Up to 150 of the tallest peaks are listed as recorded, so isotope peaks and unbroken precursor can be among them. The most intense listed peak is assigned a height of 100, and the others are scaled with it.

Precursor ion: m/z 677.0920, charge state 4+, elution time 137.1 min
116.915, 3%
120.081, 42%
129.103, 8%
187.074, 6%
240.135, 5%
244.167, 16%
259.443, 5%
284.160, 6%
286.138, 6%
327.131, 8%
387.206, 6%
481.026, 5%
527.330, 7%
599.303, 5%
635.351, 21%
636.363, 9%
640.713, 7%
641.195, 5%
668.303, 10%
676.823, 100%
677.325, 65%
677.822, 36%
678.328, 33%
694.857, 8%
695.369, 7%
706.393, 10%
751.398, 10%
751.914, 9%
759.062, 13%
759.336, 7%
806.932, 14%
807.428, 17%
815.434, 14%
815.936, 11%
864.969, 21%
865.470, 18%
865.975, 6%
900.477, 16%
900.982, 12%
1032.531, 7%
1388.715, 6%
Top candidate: EGVFPDNFAVQINELDKDFPK(cm)PK (speculative)
Peaks accounted for:
imm(F) 120.08
y14 2+ 864.97
y14 2+ iso1 865.47
y20 3+ 807.43
y2 244.17
y15 2+ 900.48
y13-NH3 2+ 806.93
y13 2+ 815.43
y15 2+ iso1 900.98
y13 2+ iso1 815.94
y12 2+ 751.40
y1-H2O 129.10
y11 2+ 694.86
internal-PDN 327.13
y4 527.33
b7 759.34
y8 1032.53
b3 286.14
b2 187.07
y11 1388.72
y14 2+ iso2 865.98
internal-PK(cm) 284.16

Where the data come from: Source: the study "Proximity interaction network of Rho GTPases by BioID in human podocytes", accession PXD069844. Species sampled: Homo sapiens. The proteins had been digested by trypsin. Note that the instrument was Orbitrap Fusion.